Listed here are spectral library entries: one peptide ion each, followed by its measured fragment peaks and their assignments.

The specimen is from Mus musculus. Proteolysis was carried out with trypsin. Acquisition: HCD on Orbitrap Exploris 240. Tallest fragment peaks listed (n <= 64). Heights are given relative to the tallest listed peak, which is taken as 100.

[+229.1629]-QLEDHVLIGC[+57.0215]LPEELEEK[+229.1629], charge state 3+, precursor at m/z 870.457
110.070 37 imm H
120.079 3
133.041 4 imm C(cam)
136.074 3
183.147 3 int. LP-28
199.105 5 int. PE-28
211.141 2 int. LP
225.095 2
227.099 10 int. PE
230.166 16 intact tag
240.130 2
246.123 2
248.177 5
331.138 3 int. IGC[+57.0215]
340.182 2 int. LPE
356.139 7 int. PEE
358.223 3 b1
376.270 18 y1
403.716 3
412.721 36
417.712 2 b5-18(2+)
426.718 100 b5(2+)
462.254 8
469.222 2 int. LPEE
471.305 3 b2
476.251 51 b6(2+)
489.352 2
505.311 15 y2
518.795 4
532.293 2
532.793 28 b7(2+)
551.786 2 y7(2+)
575.338 2
589.333 7 b8(2+)
600.346 7 b3
604.378 2
616.341 3 y3-18
617.373 2
617.843 5 b9(2+)
626.356 3
634.351 18 y3
652.353 7
683.859 4
715.370 60 b4
747.432 13 y4
824.436 5 a5
852.427 30 b5
858.461 4 y5-18
876.474 10 y5
923.503 3 a6
951.493 12 b6
987.500 3 y6-18
1005.514 6 y6
1064.574 7 b7
1084.557 2 y7-18
1102.564 44 y7
1177.661 2 b8
1178.666 2 b8 13C
1215.646 3 y8
1234.685 2 b9
1303.705 2
1375.676 2 y9
1432.697 6 y10
1659.860 2
Match probability: 99%

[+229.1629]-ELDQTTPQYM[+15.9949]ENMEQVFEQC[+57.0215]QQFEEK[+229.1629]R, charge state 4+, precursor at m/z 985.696
115.085 25
120.079 12 imm F
136.074 29 imm Y
138.053 9
175.116 21 y1
198.120 13 int. PQ-28
226.115 56 int. PQ
228.100 16
228.110 10
230.077 15
230.167 55 intact tag
258.105 9 int. EQ
359.208 14 b1
376.270 19
389.176 18 int. PQY
399.707 8
441.224 8
450.230 13
472.290 19 b2
532.368 22 y2
536.209 8 int. PQYM[+15.9949]
587.315 100 b3
661.410 8 y3
715.370 53 b4
732.850 14 y9-17(2+)
741.359 16 y9(2+)
772.387 11
788.421 10 a5
790.448 10 y4
798.408 19 b5-18
805.880 14 y10(2+)
806.381 15 y10(2+) 13C
816.417 59 b5
873.438 34
879.414 32 y11(2+)
879.914 38 y11(2+) 13C
885.464 12
889.469 20 a6
899.451 32 b6-18
917.463 94 b6
928.946 23 y12(2+)
937.514 9 y5
965.192 8
980.495 10
993.476 16
1048.990 8 y14-17(2+)
1057.499 15 y14(2+)
1065.571 8 y6
1072.519 9
1123.014 10 y15(2+)
1123.516 22 y15(2+) 13C
1142.572 17 b8
1143.576 17 b8 13C
1180.536 11
1193.625 9 y7
1227.541 10
1236.052 8 y17-17(2+)
1245.058 13
1286.577 9
1353.651 9 y8
1354.664 10 y8 13C
1399.705 8
1481.710 12 y9
1757.815 12 y11
Match probability: 90%
Lower-ranked matches: [+229.1629]-ELDQTTPQYMENM[+15.9949]EQVFEQC[+57.0215]QQFEEK[+229.1629]R 10%

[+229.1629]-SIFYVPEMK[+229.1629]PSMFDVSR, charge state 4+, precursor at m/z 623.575
116.791 5
117.614 5
120.079 18 imm F
131.338 6
134.208 6
136.074 41 imm Y
156.058 7
161.638 5
175.116 15 y1
188.339 6
191.956 6
199.105 19 int. PE-28
227.099 16 int. PE
228.103 23
230.166 38 intact tag
248.473 6
287.207 5
358.198 11
361.214 24 y3
376.268 12
402.285 6 a2
430.279 40 b2
435.202 6
489.299 6 int. MK[+229.1629]
505.308 7
549.351 19 a3
577.345 100 b3
578.217 6 int. PSMFD
618.338 12 int. EMK[+229.1629]
648.343 9 y9(2+)
658.386 6
673.393 6
674.398 7
712.412 27 a4
713.861 21 y10(2+)
715.388 22 int. PEMK[+229.1629]
727.217 6
740.405 95 b4
754.343 9 y6
778.380 11 y11(2+)
826.906 36 y12(2+)
827.407 43 y12(2+) 13C
839.475 12 b5
841.368 11 y7
934.508 8
938.423 45 y8
989.599 6
1484.327 8
1495.698 7
1497.694 8
1499.694 7
1887.698 7
2021.081 7
2198.791 7
2493.425 7
Match probability: 99%